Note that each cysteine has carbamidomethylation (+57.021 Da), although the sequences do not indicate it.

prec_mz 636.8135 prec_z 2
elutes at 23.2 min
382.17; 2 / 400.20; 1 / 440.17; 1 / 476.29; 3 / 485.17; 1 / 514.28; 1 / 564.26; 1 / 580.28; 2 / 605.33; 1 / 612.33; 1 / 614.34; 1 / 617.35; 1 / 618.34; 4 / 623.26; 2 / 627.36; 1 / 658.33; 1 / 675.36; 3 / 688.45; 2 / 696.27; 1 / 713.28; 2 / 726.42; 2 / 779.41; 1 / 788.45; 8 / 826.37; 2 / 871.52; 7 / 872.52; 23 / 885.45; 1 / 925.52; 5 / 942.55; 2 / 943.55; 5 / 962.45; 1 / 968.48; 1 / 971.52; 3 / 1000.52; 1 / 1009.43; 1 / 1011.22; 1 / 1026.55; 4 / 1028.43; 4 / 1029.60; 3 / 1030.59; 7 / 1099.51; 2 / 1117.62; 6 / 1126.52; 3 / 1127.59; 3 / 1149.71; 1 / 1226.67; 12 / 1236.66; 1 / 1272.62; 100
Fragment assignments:
b4 485.17
y6-NH3 658.33
y6 675.36
b6 713.28
y7 788.45
b7 826.37
y8 925.52
b9-H2O 1009.43
y9 1026.55
b10 1126.52
p 1272.62
Assignment: DMTHLDISNVK
Est. probability: 90%
Elemental formula: C53H89N15O19S
Theoretical neutral mass: 1271.6180 Da
Error: -4.3 ppm
Matched intensity: 54%
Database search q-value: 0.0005
Measured neutral mass: 1271.612 Da

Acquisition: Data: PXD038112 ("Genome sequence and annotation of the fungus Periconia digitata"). This sample is of Periconia digitata origin. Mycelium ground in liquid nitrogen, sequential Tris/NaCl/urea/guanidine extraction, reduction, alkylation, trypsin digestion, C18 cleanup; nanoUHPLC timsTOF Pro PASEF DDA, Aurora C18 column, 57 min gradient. Peptides were generated by digestion with trypsin. MS used: timsTOF Pro.